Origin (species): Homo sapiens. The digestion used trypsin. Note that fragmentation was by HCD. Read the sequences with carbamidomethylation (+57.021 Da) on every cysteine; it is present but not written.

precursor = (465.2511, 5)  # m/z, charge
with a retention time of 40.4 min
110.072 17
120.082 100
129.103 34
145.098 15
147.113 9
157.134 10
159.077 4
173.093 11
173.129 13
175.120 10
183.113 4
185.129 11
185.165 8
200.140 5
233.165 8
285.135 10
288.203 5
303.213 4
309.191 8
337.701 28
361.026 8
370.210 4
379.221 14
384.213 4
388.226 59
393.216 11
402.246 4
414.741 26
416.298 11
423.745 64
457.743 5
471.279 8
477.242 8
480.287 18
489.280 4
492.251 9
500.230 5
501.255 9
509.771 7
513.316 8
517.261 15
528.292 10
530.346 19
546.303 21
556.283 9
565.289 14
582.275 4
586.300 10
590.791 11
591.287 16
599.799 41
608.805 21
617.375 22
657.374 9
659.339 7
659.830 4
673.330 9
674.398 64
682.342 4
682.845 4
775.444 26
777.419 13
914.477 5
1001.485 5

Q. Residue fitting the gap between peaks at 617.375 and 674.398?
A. For a gap of 57.023, the match is glycine (G), with residue mass 57.021.

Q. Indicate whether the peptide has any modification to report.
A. None to report.

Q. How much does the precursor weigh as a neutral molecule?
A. The calculation (m/z − 1.00728) × 5 returns 2321.219 Da.

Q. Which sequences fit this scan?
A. KATSEIFHSQSFLATGSNLRK
Posterior probability: 0.99
Also possible: n/a

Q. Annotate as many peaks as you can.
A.
147.113  y(1)
303.213  y(2)
416.298  y(3)
530.346  y(4)
617.375  y(5)
309.191  y(5)^2+
674.398  y(6)
337.701  y(6)^2+
775.444  y(7)
423.745  y(8)^2+
480.287  y(9)^2+
200.140  b(2)
388.226  b(4)
517.261  b(5)
777.419  b(7)
914.477  b(8)
457.743  b(8)^2+
501.255  b(9)^2+
565.289  b(10)^2+
608.805  b(11)^2+
682.342  b(12)^2+
129.103  y(1)-H2O
513.316  y(4)-NH3
657.374  y(6)-NH3
379.221  y(7)-H2O^2+
414.741  y(8)-H2O^2+
471.279  y(9)-H2O^2+
183.113  b(2)-NH3
370.210  b(4)-H2O
500.230  b(5)-NH3
492.251  b(9)-H2O^2+
556.283  b(10)-H2O^2+
599.799  b(11)-H2O^2+
673.330  b(12)-H2O^2+
145.098  int(AT-CO)
157.134  int(LA-CO)
159.077  int(TG)
173.093  int(AT)
185.129  int(LA)
285.135  int(FH)
110.072  immonium H
120.082  immonium F
682.845  b(12)^2+ 13C

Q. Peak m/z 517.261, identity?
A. That peak, m/z 517.261, is b(5): the first 5 residues (KATSE), charge 1+.

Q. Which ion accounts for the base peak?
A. What appears at m/z 120.082 is immonium F, namely the immonium ion of phenylalanine.

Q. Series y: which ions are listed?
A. y1, y2, y3, y4, y5, y6, y7, y8 and y9.